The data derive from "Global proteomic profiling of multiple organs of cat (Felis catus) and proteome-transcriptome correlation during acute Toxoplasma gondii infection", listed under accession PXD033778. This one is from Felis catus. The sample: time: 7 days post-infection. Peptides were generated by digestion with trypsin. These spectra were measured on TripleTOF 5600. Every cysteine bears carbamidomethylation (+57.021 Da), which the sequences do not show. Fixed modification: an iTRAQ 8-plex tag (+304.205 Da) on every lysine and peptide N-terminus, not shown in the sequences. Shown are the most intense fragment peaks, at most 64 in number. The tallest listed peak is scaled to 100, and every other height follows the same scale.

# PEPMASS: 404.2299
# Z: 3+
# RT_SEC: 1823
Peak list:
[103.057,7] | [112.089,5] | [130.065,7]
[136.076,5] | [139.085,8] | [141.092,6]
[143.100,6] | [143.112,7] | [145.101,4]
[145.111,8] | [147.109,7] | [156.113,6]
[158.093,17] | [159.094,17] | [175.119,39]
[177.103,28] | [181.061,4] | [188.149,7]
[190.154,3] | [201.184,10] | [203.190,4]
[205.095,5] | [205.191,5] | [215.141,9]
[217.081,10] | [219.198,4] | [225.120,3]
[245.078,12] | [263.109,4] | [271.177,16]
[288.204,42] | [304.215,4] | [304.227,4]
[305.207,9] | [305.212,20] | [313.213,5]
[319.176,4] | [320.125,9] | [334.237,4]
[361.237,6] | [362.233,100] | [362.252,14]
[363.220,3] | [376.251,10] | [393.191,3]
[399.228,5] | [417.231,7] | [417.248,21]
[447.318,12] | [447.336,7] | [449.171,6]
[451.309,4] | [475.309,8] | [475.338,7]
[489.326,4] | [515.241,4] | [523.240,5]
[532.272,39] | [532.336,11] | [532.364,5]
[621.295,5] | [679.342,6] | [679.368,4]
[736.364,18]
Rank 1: GLGFDEIR 99%
Modified residues: only the fixed ones | Molecular formula: C47[13C]7H87N14[15N]O16 | Calculated monoisotopic mass: 1209.6660 Da | Mass error: +1.5 ppm | Cleavages seen: 7 of 7 | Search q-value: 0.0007 | Protein: t-SNARE coiled-coil homology domain-containing protein (STX8, A0ABI7XGM5) | Position in protein: 178-185 | Species: Felis catus | Neutral mass: 1209.668 Da | Residues the ladder does not order: none
Ion assignments:
m/z 112.089: immonium R-NH3
m/z 158.093: y1-NH3
m/z 175.119: y1
m/z 217.081: DE-CO internal
m/z 245.078: DE internal
m/z 271.177: y2-NH3
m/z 288.204: y2
m/z 305.212: cleaved tag
m/z 320.125: GFD internal
m/z 334.237: a1
m/z 362.233: b1
m/z 399.228: y3-H2O
m/z 417.248: y3
m/z 447.318: a2
m/z 475.309: b2
m/z 515.241: y4-NH3
m/z 532.272: y4
m/z 532.336: b3
m/z 679.342: y5
m/z 736.364: y6